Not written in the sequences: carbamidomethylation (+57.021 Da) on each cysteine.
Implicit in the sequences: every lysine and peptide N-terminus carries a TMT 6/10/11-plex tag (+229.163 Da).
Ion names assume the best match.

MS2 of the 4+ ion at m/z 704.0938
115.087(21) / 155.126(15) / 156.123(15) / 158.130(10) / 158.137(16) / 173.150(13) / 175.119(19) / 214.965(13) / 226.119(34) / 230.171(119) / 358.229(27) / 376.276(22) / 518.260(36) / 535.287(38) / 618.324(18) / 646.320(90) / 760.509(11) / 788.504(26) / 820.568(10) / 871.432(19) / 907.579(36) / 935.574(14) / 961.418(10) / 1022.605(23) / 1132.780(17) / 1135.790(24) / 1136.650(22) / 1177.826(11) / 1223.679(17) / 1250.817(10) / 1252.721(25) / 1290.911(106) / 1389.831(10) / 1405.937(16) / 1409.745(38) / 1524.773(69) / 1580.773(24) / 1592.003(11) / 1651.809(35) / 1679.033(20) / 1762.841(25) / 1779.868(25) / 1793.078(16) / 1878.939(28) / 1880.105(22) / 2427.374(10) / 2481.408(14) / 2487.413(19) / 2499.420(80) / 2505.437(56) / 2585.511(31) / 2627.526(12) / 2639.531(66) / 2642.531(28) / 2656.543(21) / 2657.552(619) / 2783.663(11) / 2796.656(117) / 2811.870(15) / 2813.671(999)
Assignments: 175.119: y1+ +R, 358.229: b1+ +Q, 518.260: b2+ +C, 646.320: b3+ +Q, 871.432: b5+ +PQ, 961.418: y8-CH4SO+, 1580.773: y11-CH4SO+, 1651.809: y12-CH4SO+, 1779.868: y13-CH4SO+, 1878.939: y14-CH4SO+, 618.324: a3+, 230.171: whole tag
Match: QCQPQVQAFKDCM(ox)SEQQAR
Probability correct: 90%
PTMs: oxidation on M13 | Precursor error: +0.0 ppm | Bonds covered: 5 of 18 | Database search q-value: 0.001 | Source protein: Cytochrome c oxidase assembly factor 4 homolog, mitochondrial (COA4, Q9NYJ1) | Measured neutral mass: 2812.346 Da

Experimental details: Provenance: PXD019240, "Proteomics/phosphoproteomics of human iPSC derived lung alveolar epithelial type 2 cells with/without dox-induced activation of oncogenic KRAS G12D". Taxon: Homo sapiens. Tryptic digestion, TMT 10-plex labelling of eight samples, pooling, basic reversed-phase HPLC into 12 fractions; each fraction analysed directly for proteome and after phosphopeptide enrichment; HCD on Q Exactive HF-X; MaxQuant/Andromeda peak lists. Recorded for this sample: strain: iPSC line with NKX2-1 GFP and SFTPC tdTomato reporters; material: iPSC-derived alveolar epithelial type 2 cells; genotype: doxycycline-inducible KRAS G12D in AAVS1; extract: whole proteome; tmt mix: doxycycline vs vehicle. Proteolytic enzyme: trypsin. Spectrometer: Q Exactive HF-X. Note that fragments of known charge are reported as if singly charged.